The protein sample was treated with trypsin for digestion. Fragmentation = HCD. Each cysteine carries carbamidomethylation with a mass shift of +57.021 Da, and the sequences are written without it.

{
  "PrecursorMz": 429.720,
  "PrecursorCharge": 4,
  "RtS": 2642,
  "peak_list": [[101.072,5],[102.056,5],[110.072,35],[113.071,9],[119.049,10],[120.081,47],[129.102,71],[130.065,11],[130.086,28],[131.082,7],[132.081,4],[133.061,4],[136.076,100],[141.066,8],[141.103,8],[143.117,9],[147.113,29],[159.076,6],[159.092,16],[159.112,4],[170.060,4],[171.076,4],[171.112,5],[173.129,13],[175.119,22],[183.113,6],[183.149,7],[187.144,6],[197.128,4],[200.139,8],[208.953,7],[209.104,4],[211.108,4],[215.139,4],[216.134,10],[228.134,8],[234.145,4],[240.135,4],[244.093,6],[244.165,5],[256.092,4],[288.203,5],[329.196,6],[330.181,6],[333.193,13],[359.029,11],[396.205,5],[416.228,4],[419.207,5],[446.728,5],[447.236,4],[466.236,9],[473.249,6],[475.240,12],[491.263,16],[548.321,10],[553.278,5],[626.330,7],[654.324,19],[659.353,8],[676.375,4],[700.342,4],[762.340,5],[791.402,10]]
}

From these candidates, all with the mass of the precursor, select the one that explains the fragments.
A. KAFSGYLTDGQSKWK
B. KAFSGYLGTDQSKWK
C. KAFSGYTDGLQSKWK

B = KAFSGYLGTDQSKWK. Number of matched b and y ions: 8 for A, 11 for B and 7 for C.

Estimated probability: 0.90
Fragment matches:
m/z 147.113: y1
m/z 333.193: y2
m/z 548.321: y4
m/z 676.375: y5
m/z 791.402: y6
m/z 396.205: y6++
m/z 446.728: y7++
m/z 475.240: y8++
m/z 200.139: b2
m/z 491.263: b5
m/z 654.324: b6
m/z 129.102: y1-H2O
m/z 130.086: y1-NH3
m/z 659.353: y5-NH3
m/z 466.236: y8-H2O++
m/z 183.113: b2-NH3
m/z 329.196: b3-H2O
m/z 330.181: b3-NH3
m/z 416.228: b4-H2O
m/z 473.249: b5-H2O
m/z 626.330: a6
m/z 131.082: int(GT-CO)
m/z 141.066: int(GT-H2O)
m/z 143.117: int(LG-CO)
m/z 159.076: int(GT)
m/z 171.112: int(LG)
m/z 216.134: int(SK)
m/z 244.093: int(DQ)
m/z 101.072: imm(Q)
m/z 120.081: imm(F)
m/z 136.076: imm(Y)
m/z 159.092: imm(W)